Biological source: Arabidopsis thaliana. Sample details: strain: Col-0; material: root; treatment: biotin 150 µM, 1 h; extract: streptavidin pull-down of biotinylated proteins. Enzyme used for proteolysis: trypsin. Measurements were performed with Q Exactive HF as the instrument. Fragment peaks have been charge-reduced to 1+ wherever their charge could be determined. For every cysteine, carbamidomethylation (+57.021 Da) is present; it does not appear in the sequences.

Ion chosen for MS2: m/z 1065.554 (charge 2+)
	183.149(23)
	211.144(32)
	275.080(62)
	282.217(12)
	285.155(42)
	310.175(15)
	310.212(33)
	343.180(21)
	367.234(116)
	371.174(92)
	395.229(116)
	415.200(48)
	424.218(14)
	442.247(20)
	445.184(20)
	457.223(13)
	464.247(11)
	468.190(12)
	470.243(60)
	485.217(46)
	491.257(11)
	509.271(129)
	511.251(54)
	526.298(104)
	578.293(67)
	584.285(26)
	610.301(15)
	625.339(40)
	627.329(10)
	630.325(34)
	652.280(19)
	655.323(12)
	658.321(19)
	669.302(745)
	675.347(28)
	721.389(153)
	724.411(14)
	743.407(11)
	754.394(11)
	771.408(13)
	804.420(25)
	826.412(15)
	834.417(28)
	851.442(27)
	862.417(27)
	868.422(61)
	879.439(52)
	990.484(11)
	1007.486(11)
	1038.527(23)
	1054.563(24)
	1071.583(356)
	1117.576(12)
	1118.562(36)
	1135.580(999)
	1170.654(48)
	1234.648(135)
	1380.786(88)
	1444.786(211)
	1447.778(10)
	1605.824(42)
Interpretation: QIGINCPIVPGIM[+15.9949]PISNYK - 99%
Modifications: oxidation on M13
Theoretical neutral mass: 2129.1013 Da
Matched intensity: 87%
Backbone bonds with an ion: 10 of 18
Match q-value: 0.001
Peak annotations: 310.175 -> y2; 424.218 -> y3; 511.251 -> y4; 721.389 -> y6; 868.422 -> y7; 1038.527 -> y9; 1135.580 -> y10; 1234.648 -> y11; 1444.786 -> y13; 526.298 -> b5; 804.420 -> y7-CH4SO; 1071.583 -> y10-CH4SO; 1117.576 -> y10-H2O; 1118.562 -> y10-NH3; 1170.654 -> y11-CH4SO; 1380.786 -> y13-CH4SO; 395.229 -> b4-NH3; 509.271 -> b5-NH3; 669.302 -> b6-NH3; 879.439 -> b8-NH3; 183.149 -> int. PI-CO; 211.144 -> int. PI; 275.080 -> int. NC; 285.155 -> int. GIN; 310.212 -> int. PIV; 367.234 -> int. IVPG; 371.174 -> int. CPI; 415.200 -> int. PGIM[+15.9949]; 445.184 -> int. GINC; 470.243 -> int. CPIV; 485.217 -> int. INCP; 625.339 -> int. PGIM[+15.9949]PI